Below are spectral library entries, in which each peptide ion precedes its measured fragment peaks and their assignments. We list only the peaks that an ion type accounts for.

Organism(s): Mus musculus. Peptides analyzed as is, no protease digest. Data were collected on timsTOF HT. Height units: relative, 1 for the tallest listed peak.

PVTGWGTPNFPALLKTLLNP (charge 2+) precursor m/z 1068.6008
230.112 | 0.054 (y2)
343.196 | 0.067 (y3)
456.321 | 0.182 (int(LLKT))
513.283 | 0.271 (a5)
541.278 | 0.351 (b5)
598.302 | 0.144 (b6)
681.337 | 0.259 (b7-H2O)
685.428 | 0.196 (y6)
699.347 | 0.590 (b7)
798.509 | 0.093 (y7)
840.964 | 0.172 (b16^2+)
897.500 | 0.153 (b17^2+)
898.001 | 0.187 (b17^2+ 13C)
945.041 | 0.067 (b18-H2O^2+)
945.544 | 0.123 (b18-NH3^2+)
954.045 | 0.373 (b18^2+)
964.623 | 0.092 (y9-H2O)
1002.554 | 0.338 (b19-NH3^2+)
1011.066 | 1.000 (b19^2+)
1057.502 | 0.102 (b10)
1058.503 | 0.113 (b10 13C)
1059.590 | 0.143 (parent-H2O^2+)
1060.086 | 0.441 (parent-NH3^2+)
1079.690 | 0.080 (y10)
Confidence in the match: very strong